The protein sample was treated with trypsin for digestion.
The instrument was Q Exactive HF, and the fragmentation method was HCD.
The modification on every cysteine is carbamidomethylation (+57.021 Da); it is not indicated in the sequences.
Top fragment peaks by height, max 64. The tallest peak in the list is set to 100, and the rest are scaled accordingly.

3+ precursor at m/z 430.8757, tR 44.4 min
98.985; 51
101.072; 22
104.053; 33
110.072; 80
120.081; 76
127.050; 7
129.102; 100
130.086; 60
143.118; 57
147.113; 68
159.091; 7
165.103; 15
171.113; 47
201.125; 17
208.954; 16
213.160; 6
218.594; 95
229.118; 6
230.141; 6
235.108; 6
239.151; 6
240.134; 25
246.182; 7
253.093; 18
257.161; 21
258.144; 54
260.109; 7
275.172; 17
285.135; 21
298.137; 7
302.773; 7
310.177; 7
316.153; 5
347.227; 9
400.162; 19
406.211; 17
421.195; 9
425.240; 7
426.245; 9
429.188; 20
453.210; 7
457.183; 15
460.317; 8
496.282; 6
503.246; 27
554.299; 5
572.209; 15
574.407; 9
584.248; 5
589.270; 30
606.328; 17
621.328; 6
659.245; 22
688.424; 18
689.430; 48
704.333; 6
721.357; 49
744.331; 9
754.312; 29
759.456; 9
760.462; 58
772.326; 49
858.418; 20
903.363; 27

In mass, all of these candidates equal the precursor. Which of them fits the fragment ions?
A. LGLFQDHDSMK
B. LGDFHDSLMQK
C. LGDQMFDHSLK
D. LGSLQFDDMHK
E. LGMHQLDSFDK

LGDFHDSLMQK (B). Compare the matched b and y ions: 4 for A, 10 for B, 5 for C, 4 for D and 3 for E.

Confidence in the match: 99%
Annotation:
y1 +K 147.113
y2 +Q 275.172
y3 +M 406.211
y5 +SL 606.328
y6 +D 721.357
y7 +H 858.418
y8++ +F 503.246
y10++ +GD 589.270
b2 +LG 171.113
b7 772.326
y1-H2O 129.102
y1-NH3 130.086
y2-H2O 257.161
y6-NH3 704.333
y7-NH3++ 421.195
b7-H2O 754.312
a2 143.118
a3 258.144
a7 744.331
SL internal 201.125
HD internal 253.093
MQ internal 260.109
FH internal 285.135
DSL internal 316.153
DFH internal 400.162
HDSL internal 453.210
GDFH internal 457.183
imm(Q) 101.072
imm(M) 104.053
imm(H) 110.072
imm(F) 120.081